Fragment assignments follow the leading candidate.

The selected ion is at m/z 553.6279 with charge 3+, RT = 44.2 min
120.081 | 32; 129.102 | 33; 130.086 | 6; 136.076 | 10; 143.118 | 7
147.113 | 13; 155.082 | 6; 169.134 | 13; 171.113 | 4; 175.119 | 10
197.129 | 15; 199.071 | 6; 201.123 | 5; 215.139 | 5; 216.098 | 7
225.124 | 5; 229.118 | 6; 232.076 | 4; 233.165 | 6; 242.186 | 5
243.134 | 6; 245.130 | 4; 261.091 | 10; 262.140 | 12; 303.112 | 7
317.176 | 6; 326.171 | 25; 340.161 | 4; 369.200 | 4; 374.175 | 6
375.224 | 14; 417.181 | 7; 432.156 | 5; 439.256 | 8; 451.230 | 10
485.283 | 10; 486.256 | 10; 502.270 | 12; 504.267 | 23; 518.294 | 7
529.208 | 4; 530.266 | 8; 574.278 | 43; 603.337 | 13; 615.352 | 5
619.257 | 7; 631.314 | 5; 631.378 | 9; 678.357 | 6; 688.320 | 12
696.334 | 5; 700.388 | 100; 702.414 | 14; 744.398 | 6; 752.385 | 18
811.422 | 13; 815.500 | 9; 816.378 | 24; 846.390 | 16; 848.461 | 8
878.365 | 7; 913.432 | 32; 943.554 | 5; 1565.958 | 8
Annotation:
| m/z | ion |
|---|---|
| 147.113 | y1+ |
| 262.140 | y2+ |
| 375.224 | y3+ |
| 504.267 | y4+ |
| 603.337 | y5+ |
| 700.388 | y6+ |
| 242.186 | b2+ |
| 502.270 | b4+ |
| 615.352 | b5+ |
| 744.398 | b6+ |
| 129.102 | y1-H2O+ |
| 130.086 | y1-NH3+ |
| 486.256 | y4-H2O+ |
| 811.422 | y7-NH3+ |
| 326.171 | int. PVE |
| 374.175 | int. MEI |
| 439.256 | int. PVEL |
Top hit: LKMEIESQPVELDK
Probability: 99%
Close rivals: nothing close
Chemical formula: C72H123N17O25S
Theoretical neutral mass: 1657.8597 Da
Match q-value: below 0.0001
Protein match: Chaperone protein ClpB (clpB, A0AAE6ITN5)
Residues: 401-414
Observed mass: 1657.862 Da
Residues the ladder does not order: L1-K2, M3-E4, S7-Q8
Further peaks fit a co-eluting peptide: C[Carbamidomethyl]AAEPFAPGANPMNGR/3 at m/z 553.92, with y1+ 175.119, b2+ 232.076, b3+ 303.112, b4+ 432.156, b5+ 529.208, y5+ 574.278, y6+ 688.320, y8+ 816.378, y9+ 913.432

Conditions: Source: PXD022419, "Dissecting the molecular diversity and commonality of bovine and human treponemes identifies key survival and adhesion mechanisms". Sample details: organism: Treponema phagedenis; material: cell pellet. Proteolytic enzyme: trypsin. MS used: Q Exactive.